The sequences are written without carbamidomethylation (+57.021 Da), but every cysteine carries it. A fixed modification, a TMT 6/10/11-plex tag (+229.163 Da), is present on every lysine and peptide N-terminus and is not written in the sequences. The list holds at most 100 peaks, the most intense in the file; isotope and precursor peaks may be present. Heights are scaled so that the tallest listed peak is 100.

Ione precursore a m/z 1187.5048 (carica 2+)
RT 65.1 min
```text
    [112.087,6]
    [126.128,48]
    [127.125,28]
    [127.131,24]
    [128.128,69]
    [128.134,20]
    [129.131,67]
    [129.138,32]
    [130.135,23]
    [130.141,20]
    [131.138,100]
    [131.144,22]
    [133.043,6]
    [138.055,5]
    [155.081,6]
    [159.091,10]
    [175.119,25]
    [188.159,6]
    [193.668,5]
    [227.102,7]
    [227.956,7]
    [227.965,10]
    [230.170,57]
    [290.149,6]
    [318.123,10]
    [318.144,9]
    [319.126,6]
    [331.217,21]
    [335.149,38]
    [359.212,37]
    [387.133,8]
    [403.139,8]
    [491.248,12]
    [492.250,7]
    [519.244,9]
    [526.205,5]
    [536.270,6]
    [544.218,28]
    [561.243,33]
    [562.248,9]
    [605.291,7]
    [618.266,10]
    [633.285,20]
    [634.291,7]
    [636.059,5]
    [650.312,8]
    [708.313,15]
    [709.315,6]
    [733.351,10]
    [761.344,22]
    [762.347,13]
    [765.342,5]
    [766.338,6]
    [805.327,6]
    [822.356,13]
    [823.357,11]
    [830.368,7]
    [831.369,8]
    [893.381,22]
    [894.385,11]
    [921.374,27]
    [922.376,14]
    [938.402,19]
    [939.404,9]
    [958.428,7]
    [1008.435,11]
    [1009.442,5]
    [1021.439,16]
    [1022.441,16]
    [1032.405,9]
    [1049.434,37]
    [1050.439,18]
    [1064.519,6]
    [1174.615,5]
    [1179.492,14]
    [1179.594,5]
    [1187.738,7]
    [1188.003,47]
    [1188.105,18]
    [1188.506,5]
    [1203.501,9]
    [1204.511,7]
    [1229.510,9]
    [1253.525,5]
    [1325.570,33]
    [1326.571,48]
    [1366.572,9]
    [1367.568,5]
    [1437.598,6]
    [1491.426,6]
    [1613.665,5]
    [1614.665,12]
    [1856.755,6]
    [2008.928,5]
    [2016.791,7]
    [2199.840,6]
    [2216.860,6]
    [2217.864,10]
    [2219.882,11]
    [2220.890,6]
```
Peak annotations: 112.087 -> Imm-R-NH3, 126.128 -> reporter ion, 127.125 -> reporter ion, 127.131 -> reporter ion, 128.128 -> reporter ion, 128.134 -> reporter ion, 129.131 -> reporter ion, 129.138 -> reporter ion, 130.135 -> reporter ion, 130.141 -> reporter ion, 131.138 -> reporter ion, 131.144 -> reporter ion, 133.043 -> Imm-C(cam), 155.081 -> internal PG, 159.091 -> Imm-W, 175.119 -> y1, 227.102 -> internal PE, 230.170 -> cleaved tag, 318.123 -> y2-NH3, 318.144 -> internal PGY, 331.217 -> a1, 335.149 -> y2, 359.212 -> b1, 387.133 -> internal PEC, 403.139 -> internal CNQ, 491.248 -> a2, 492.250 -> a2 M+1, 519.244 -> b2, 544.218 -> y4-NH3, 561.243 -> y4, 562.248 -> y4 M+1, 605.291 -> a3, 618.266 -> internal PGYWN, 633.285 -> b3, 634.291 -> b3 M+1, 708.313 -> y5, 709.315 -> y5 M+1, 733.351 -> a4, 761.344 -> b4, 762.347 -> b4 M+1, 805.327 -> y6-NH3, 822.356 -> y6, 823.357 -> y6 M+1, 893.381 -> a5, 894.385 -> a5 M+1, 921.374 -> b5, 922.376 -> b5 M+1, 1008.435 -> y7, 1009.442 -> y7 M+1, 1021.439 -> a6, 1022.441 -> a6 M+1, 1032.405 -> b6-NH3, 1049.434 -> b6, 1050.439 -> b6 M+1, 1203.501 -> b8, 1204.511 -> b8 M+1, 1325.570 -> y10, 1326.571 -> y10 M+1, 1366.572 -> b9, 1367.568 -> b9 M+1, 1613.665 -> y12
Rank 1: ECNQCQPGYWNFPECR
How sure: 99%
Precursor mass error: +0.9 ppm | Matched intensity: 79% | Protein: Laminin subunit beta-1 (LanB1, P11046)

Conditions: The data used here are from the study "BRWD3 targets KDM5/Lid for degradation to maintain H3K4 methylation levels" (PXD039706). The sample originates from Drosophila melanogaster. The sample: material: embryos; time: 18-24 h after egg laying; extract: anti-HA immunoprecipitation; mixed conditions: BRWD3-HA IP and Oregon-R control IP, 3 replicates each. Proteins were digested with trypsin. Peptides were fragmented with HCD and the spectra were recorded on Orbitrap Fusion.